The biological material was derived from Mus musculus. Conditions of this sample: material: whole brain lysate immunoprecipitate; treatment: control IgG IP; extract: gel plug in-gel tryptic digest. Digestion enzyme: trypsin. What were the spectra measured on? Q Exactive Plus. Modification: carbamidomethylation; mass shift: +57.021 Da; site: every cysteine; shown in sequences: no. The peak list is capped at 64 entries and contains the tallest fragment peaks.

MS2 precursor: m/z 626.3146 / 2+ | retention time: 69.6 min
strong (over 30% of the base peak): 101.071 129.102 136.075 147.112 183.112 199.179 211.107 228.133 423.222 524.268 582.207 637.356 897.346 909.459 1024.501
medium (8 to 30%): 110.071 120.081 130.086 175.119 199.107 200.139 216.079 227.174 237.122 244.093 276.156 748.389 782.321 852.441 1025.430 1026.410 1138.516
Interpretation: LNDGSQITFEK, 99%
Theoretical neutral mass: 1250.6143 Da; Precursor error: +0.3 ppm; Matched intensity: 61%; Bonds covered: 9 of 10; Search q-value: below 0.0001; Protein's organism: Mus musculus; Precursor neutral mass: 1250.615 Da; Residues whose order the peaks leave open: S5-Q6
Annotated peaks: 147.112 y1 | 276.156 y2 | 423.222 y3 | 524.268 y4 | 637.356 y5 | 852.441 y7 | 909.459 y8 | 1024.501 y9 | 1138.516 y10 | 228.133 b2 | 129.102 y1-H2O | 130.086 y1-NH3 | 748.389 y6-NH3 | 211.107 b2-NH3 | 200.139 a2 | 101.071 imm. Q | 120.081 imm. F